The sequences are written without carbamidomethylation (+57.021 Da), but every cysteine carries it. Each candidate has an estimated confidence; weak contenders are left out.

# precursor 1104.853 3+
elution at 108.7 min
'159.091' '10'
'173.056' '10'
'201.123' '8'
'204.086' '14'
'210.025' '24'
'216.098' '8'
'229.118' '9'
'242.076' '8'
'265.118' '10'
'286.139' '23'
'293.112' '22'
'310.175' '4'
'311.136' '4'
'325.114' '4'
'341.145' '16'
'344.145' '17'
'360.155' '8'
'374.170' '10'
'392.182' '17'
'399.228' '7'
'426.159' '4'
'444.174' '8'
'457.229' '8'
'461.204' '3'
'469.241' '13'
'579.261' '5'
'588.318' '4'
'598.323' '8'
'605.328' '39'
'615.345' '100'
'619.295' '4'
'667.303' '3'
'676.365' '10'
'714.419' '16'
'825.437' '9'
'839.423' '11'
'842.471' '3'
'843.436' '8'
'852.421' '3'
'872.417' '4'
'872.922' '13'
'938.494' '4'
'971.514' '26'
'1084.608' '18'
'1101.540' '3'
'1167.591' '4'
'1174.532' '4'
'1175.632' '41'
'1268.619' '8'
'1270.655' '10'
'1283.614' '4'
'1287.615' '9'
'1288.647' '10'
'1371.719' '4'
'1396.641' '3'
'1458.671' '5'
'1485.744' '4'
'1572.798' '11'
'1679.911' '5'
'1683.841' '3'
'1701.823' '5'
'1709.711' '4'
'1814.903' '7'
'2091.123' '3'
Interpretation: DGSTTDSNGQMQYLLESNTWIEQVPNEKK
Posterior probability: 90%
Not ruled out: n/a
Formula: C140H218N38O53S
Theoretical neutral mass: 3311.5252 Da
Share of listed intensity explained: 41%
Bonds covered: 12 of 28
Protein's organism: Salmo salar
Matched peaks: 159.091 is imm. W | 173.056 is b2 | 242.076 is b3-H2O | 341.145 is internal PNE | 444.174 is b5-H2O | 469.241 is internal PNEK | 598.323 is y5-NH3 | 615.345 is y5 | 714.419 is y6 | 825.437 is y7-NH3 | 842.471 is y7 | 971.514 is y8 | 1084.608 is y9 | 1101.540 is y18-NH3++ | 1270.655 is y10 | 1371.719 is y11 | 1485.744 is y12 | 1572.798 is y13 | 1683.841 is y14-H2O | 1701.823 is y14 | 1814.903 is y15

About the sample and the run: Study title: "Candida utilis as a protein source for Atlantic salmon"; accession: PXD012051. Source species: Salmo salar. Plasma diluted to 40 µg protein, in-solution trypsin digestion, ZipTip C18 cleanup; nanoLC on 50 cm Acclaim PepMap C18 coupled to Q Exactive, DDA top-10 HCD, label-free MS1 quantification with MaxQuant. Conditions of this sample: material: blood plasma. For digestion, trypsin was used. Spectra from Q Exactive.